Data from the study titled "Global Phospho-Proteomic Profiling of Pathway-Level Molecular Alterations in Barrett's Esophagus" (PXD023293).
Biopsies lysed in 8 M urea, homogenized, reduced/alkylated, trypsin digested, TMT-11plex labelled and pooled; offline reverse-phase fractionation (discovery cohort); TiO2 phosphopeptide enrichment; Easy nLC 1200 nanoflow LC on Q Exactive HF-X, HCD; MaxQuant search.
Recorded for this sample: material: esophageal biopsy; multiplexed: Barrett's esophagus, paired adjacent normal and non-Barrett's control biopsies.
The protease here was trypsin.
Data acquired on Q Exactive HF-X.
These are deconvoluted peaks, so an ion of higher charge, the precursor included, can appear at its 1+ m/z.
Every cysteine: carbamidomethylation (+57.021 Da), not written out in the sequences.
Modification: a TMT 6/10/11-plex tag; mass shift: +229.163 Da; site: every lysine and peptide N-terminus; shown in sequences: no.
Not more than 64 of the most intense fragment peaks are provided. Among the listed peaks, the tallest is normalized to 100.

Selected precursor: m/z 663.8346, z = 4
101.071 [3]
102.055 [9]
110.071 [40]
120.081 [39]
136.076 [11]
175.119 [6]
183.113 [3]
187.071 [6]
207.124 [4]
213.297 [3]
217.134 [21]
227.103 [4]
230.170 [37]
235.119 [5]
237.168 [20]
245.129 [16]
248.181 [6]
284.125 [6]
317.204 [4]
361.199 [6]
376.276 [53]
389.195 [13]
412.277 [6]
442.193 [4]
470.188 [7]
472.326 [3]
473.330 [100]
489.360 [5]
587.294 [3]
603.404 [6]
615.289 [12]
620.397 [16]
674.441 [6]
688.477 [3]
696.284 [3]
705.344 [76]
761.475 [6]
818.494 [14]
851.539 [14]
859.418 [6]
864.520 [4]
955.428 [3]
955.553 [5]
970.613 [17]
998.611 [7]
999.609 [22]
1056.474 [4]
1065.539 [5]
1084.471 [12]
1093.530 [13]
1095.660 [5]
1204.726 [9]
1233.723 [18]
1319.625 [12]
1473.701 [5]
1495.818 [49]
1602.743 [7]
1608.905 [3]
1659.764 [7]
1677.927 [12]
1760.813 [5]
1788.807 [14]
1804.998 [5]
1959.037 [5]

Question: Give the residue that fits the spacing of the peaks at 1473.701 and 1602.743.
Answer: Here the gap is 129.042, a match for glutamate (E) with its residue mass of 129.043.

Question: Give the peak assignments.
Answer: 102.055 imm(E), 110.071 imm(H), 120.081 imm(F), 187.071 int(GE), 207.124 int(PH-CO), 217.134 int(PF-CO), 227.103 int(PE), 230.170 whole tag, 235.119 int(PH), 237.168 y2²⁺, 245.129 int(PF), 284.125 int(EPG), 376.276 y1, 389.195 int(PGPH), 470.188 int(PGEGE), 473.330 y2, 615.289 int(PGPHPE), 620.397 y3, 705.344 b4, 859.418 b6, 864.520 y5, 1065.539 a8, 1093.530 b8, 1319.625 b10, 1473.701 b12, 1602.743 b13, 1659.764 b14, 1760.813 a15, 1788.807 b15

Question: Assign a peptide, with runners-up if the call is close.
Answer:
1. CLSDPGPHPEPGEGEPFFPK (prob. 99%)

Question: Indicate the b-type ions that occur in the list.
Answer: b4, b6, b8, b10, b12, b13, b14 and b15.

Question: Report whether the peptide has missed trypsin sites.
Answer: It has none.

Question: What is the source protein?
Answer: Sodium/hydrogen exchanger 1 (SLC9A1, P19634), residues 794 to 813.